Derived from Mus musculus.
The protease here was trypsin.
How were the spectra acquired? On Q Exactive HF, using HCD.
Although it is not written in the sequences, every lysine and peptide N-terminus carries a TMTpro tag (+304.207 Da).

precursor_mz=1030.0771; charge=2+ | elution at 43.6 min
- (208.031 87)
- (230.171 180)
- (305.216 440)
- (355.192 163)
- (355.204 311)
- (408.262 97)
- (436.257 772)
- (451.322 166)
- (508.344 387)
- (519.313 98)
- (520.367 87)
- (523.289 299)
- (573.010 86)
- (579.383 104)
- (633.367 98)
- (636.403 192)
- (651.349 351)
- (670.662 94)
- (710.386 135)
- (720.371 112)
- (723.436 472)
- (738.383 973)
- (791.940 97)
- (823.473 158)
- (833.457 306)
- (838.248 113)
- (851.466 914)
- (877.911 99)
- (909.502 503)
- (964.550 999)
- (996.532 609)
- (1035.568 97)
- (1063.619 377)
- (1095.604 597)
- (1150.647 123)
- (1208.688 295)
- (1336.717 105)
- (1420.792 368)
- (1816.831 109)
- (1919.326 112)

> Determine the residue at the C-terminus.
K, lysine.

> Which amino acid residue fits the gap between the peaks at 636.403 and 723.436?
The observed gap, 87.033, agrees with the residue mass of serine (S), 87.032.

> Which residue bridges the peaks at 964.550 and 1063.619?
With a residue mass of 99.068, valine (V) matches the gap of 99.069.

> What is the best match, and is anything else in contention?
- MSQSIIVSGESGAGK 0.99

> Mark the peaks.
305.216 [cleaved tag]; 408.262 [a1]; 436.257 [b1]; 451.322 [y1]; 508.344 [y2]; 523.289 [b2]; 579.383 [y3]; 636.403 [y4]; 651.349 [b3]; 710.386 [a4]; 720.371 [b4-H2O]; 723.436 [y5]; 738.383 [b4]; 823.473 [a5]; 833.457 [b5-H2O]; 851.466 [b5]; 909.502 [y7]; 964.550 [b6]; 996.532 [y8]; 1063.619 [b7]; 1095.604 [y9]; 1150.647 [b8]; 1208.688 [y10]; 1336.717 [b10]